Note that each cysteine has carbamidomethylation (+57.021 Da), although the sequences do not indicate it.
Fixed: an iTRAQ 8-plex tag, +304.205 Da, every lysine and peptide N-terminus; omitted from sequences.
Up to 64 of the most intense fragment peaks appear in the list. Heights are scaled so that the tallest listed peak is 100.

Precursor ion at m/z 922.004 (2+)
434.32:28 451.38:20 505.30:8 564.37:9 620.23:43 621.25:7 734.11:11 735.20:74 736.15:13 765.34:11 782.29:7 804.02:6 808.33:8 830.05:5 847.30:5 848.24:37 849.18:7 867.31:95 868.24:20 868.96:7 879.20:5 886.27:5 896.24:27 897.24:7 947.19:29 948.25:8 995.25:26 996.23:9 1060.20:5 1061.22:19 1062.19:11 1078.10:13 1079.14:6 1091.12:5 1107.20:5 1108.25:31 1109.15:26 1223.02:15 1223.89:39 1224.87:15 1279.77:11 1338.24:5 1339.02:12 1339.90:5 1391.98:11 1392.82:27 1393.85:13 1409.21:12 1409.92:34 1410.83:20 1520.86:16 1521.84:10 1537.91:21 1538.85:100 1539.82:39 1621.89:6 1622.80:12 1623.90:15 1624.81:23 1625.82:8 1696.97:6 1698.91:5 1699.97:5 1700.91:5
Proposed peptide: EADDIVNW[Dioxidation]LK (0.90)
Modifications: dioxidation on W8
Calculated mass: 1841.9985 Da
Intensity explained: 49%
Cleavages seen: 9 of 9
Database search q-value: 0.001
Protein: Protein disulfide-isomerase (P4hb, P04785)
Position in protein: 123-132
Peak identities: y1 = 451.38, y2 = 564.37, y3 = 782.29, y4 = 896.24, y5 = 995.25, y6 = 1108.25, y7 = 1223.89, y9 = 1409.92, b2 = 505.30, b3 = 620.23, b4 = 735.20, b5 = 848.24, b6 = 947.19, b7 = 1061.22, y3-NH3 = 765.34, b1 or y1-NH3 = 434.32, b3 13C = 621.25, b4 13C = 736.15, b5 13C = 849.18, y4 13C = 897.24, b6 13C = 948.25, y5 13C = 996.23, b7 13C = 1062.19, y6 13C = 1109.15, y7 13C = 1224.87, y9 13C = 1410.83

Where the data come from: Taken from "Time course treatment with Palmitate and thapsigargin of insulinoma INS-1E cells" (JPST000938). Sample organism: Rattus rattus. Experimental condition: material: INS-1E insulinoma cells; strain: INS-1E. The peptides result from digestion with trypsin. MS2 spectra: CID, acquired on LTQ Orbitrap Velos. Fragments were measured at unit resolution, so match them within 0.5 m/z.